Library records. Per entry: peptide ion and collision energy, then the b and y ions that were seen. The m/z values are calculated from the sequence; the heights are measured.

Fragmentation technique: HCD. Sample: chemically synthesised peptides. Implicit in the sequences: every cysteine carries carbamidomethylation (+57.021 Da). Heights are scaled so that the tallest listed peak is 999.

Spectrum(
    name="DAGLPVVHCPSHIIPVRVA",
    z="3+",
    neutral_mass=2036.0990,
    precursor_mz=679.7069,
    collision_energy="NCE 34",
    mass=np.array([187.07,189.12,244.09,271.18,345.22,357.18,444.29,452.79,496.31,541.35,544.83,553.30,624.85,635.80,654.43,693.38,742.91,767.51,792.45,840.97,897.51,904.57,991.60,1088.66,1248.69,1385.75]),
    int=np.array([340,54,999,19,25,80,11,26,11,515,34,185,126,25,257,273,193,136,58,566,28,24,14,373,114,30]),
    label=["b2","y2","b3","y5^2+","y3","b4","y4","y8^2+","y9^2+","y5","y10^2+","b6","y11^2+","b12^2+","y6","y12^2+","y13^2+","y7","y14^2+","y15^2+","y16^2+","y8","y9","y10","y11","y12"]
)

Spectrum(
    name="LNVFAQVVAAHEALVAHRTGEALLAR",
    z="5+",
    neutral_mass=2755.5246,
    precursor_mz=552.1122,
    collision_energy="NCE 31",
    mass=np.array([175.12,180.12,228.13,236.67,246.16,327.20,359.24,375.22,398.89,431.92,469.61,472.32,474.27,493.29,493.79,536.31,543.36,545.31,562.32,581.99,597.84,605.67,629.35,640.34,647.37,662.37,673.37,695.40,703.91,729.43,732.40,738.08,739.43,761.76,772.44,803.95,810.78,830.47,872.48,908.00,943.52,993.06,1042.59]),
    int=np.array([67,6,999,5,34,201,83,25,25,19,6,14,41,6,38,15,24,103,161,296,282,203,566,13,186,819,66,680,110,15,404,201,228,430,27,236,211,18,155,124,202,132,54]),
    label=["y1","y3^2+","b2","y4^2+","y2","b3","y3","y10^3+","y11^3+","y12^3+","y13^3+","y4","b4","y14^3+","y9^2+","y15^3+","y5","b5","y10^2+","y16^3+","y11^2+","y17^3+","y18^3+","b12^2+","y12^2+","y19^3+","b6","y20^3+","y13^2+","y7","b14^2+","y21^3+","y14^2+","y22^3+","b7","y15^2+","y23^3+","y8","y16^2+","y17^2+","y18^2+","y19^2+","y20^2+"]
)

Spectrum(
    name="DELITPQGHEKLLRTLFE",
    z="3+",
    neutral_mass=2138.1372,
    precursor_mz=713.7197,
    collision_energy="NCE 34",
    mass=np.array([148.06,245.08,295.13,358.16,471.24,509.26,510.32,572.29,643.37,665.36,671.88,735.91,778.45,784.43,797.40,834.96,891.50,948.04,1019.62,1148.67,1285.73,1342.75]),
    int=np.array([60,999,45,410,37,4,3,26,30,40,50,42,37,634,3,539,233,80,39,29,7,8]),
    label=["y1","b2","y2","b3","b4","y4","y8^2+","b5","y10^2+","y5","y11^2+","y12^2+","y6","y13^2+","b7","y14^2+","y15^2+","y16^2+","y8","y9","y10","y11"]
)

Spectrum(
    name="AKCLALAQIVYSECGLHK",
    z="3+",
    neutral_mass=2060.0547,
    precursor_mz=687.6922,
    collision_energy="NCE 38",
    mass=np.array([147.11,200.14,284.17,397.26,454.28,473.25,497.23,544.29,614.31,657.38,728.41,743.35,830.38,856.47,969.55,993.45,1092.51,1205.60,1404.69]),
    int=np.array([832,430,858,126,234,144,102,264,365,530,352,271,762,688,267,999,581,131,109]),
    label=["y1","b2","y2","y3","y4","b4","y8^2+","b5","y5","b6","b7","y6","y7","b8","b9","y8","y9","y10","y12"]
)

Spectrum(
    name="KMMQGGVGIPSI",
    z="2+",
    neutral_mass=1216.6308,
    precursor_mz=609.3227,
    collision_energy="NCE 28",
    mass=np.array([132.10,219.13,260.14,316.19,366.68,391.18,395.19,429.27,451.73,500.26,519.24,543.78,576.26,633.28,732.35,789.37,827.46,902.46,1086.54]),
    int=np.array([22,74,3,999,2,8,10,6,9,7,9,2,5,9,44,81,5,590,13]),
    label=["y1","y2","b2","y3","b7^2+","b3","b8^2+","y4","b9^2+","b10^2+","b4","b11^2+","b5","b6","b7","b8","y9","b9","b11"]
)

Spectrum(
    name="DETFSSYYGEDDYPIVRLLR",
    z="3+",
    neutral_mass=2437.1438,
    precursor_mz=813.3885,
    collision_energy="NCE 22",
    mass=np.array([245.08,346.12,493.19,515.33,580.22,694.88,723.39,804.92,886.45,929.97,973.49,1047.02,1097.54]),
    int=np.array([486,469,99,126,127,79,516,802,340,485,999,500,381]),
    label=["b2","b3","b4","y8^2+","b5","y11^2+","y12^2+","y13^2+","y14^2+","y15^2+","y16^2+","y17^2+","y18^2+"]
)

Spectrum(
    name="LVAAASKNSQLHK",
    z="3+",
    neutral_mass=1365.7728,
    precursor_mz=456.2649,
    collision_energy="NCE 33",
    mass=np.array([147.11,213.16,284.17,471.26,506.78,542.30,577.82,627.35,726.39,941.52]),
    int=np.array([183,321,101,205,292,298,999,182,230,97]),
    label=["y1","b2","y2","y8^2+","y9^2+","y10^2+","y11^2+","y12^2+","y6","y8"]
)

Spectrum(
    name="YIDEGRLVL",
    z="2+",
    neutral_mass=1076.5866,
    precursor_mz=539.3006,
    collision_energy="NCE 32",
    mass=np.array([132.10,231.17,277.15,367.68,392.18,424.22,557.38,686.42,734.35,801.45,847.43,914.53,946.50]),
    int=np.array([48,13,63,5,21,11,122,194,23,999,36,126,35]),
    label=["y1","y2","b2","b6^2+","b3","b7^2+","y5","y6","b6","y7","b7","y8","b8"]
)

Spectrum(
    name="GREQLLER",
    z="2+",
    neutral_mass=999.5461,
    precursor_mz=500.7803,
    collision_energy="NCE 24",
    mass=np.array([175.12,214.13,292.66,304.16,343.17,349.20,394.22,413.72,417.25,471.23,530.33,584.32,658.39,697.40,787.43,826.44]),
    int=np.array([999,154,25,109,135,32,17,25,155,48,145,150,152,224,256,710]),
    label=["y1","b2","b5^2+","y2","b3","b6^2+","y6^2+","b7^2+","y3","b4","y4","b5","y5","b6","y6","b7"]
)

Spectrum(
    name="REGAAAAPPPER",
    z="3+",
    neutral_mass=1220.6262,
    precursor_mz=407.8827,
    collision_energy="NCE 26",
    mass=np.array([175.12,201.11,243.13,249.64,278.65,286.15,298.16,304.16,314.16,333.68,343.17,362.69,401.21,414.21,485.25,498.27,556.28,595.32,627.32,666.36,724.37,737.39]),
    int=np.array([63,5,8,216,37,2,762,5,16,10,5,2,184,50,367,781,975,999,749,54,2,12]),
    label=["y1","y3^2+","b5^2+","y4^2+","b6^2+","b2","y5^2+","y2","b7^2+","y6^2+","b3","b8^2+","y3","b4","b5","y4","b6","y5","b7","y6","b8","y7"]
)